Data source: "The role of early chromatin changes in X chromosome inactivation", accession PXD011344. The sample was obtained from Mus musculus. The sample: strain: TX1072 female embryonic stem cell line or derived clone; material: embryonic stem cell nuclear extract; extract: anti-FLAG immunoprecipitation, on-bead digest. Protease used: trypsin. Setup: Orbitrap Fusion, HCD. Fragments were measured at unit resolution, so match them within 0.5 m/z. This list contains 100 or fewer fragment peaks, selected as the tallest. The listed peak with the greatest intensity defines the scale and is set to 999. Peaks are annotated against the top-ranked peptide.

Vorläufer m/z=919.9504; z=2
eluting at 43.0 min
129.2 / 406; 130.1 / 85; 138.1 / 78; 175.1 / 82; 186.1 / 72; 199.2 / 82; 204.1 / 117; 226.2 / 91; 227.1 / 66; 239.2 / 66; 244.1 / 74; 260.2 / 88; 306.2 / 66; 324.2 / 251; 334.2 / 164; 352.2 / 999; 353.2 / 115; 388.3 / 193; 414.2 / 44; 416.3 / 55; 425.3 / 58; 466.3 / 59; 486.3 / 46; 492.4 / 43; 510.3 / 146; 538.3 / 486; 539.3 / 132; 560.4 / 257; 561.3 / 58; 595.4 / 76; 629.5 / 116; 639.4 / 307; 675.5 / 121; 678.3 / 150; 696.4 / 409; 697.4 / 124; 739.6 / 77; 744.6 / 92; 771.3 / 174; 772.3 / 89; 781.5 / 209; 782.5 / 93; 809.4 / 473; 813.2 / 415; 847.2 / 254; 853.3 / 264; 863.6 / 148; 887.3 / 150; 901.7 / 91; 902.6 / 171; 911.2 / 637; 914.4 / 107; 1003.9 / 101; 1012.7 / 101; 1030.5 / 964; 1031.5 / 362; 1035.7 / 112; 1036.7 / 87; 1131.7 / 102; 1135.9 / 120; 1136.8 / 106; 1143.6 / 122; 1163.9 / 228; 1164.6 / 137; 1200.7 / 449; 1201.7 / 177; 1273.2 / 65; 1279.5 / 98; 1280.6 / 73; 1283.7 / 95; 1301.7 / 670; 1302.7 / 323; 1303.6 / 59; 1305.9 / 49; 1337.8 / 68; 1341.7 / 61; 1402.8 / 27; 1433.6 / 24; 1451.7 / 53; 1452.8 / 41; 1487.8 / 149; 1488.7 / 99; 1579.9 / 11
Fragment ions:
260.2	y2 +LK
388.3	y3 +K
560.4	y5 +GD
675.5	y6 +D
1030.5	y9 +PEE
1143.6	y10 +L
1200.7	y11 +G
1301.7	y12 +T
1487.8	y13 +W
744.6	y13(2+)
813.2	y14(2+) +H
863.6	y15(2+) +T
352.2	b3 +[Acetyl]-ATH
538.3	b4 +W
639.4	b5 +T
696.4	b6 +G
809.4	b7 +L
1035.7	b9 +PE
1279.5	b11 +ED
1451.7	b13 +GD
1579.9	b14 +K
129.2	y1-H2O
486.3	y4-NH3
1283.7	y12-H2O
334.2	b3-H2O
678.3	b6-H2O
1433.6	b13-H2O
324.2	a3
510.3	a4
781.5	a7 or b14-H2O(2+)
911.2	parent-H2O(2+)
353.2	b3 iso1
539.3	b4 iso1
561.3	y5 iso1
697.4	b6 iso1
1031.5	y9 iso1
1036.7	b9 iso1
1201.7	y11 iso1
1280.6	b11 iso1
1302.7	y12 iso1
1452.8	b13 iso1
1488.7	y13 iso1
Best hit: [Acetyl]-ATHWTGLPEEDGDKLK
Certainty: 0.99
Elemental formula: C81H123N21O28; Monoisotopic mass: 1837.8846 Da; Intensity explained: 72%; Cleavages seen: 12 of 15; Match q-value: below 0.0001; Observed mass: 1837.886 Da; Order taken from the database: P8-E9, G12-D13, L15-K16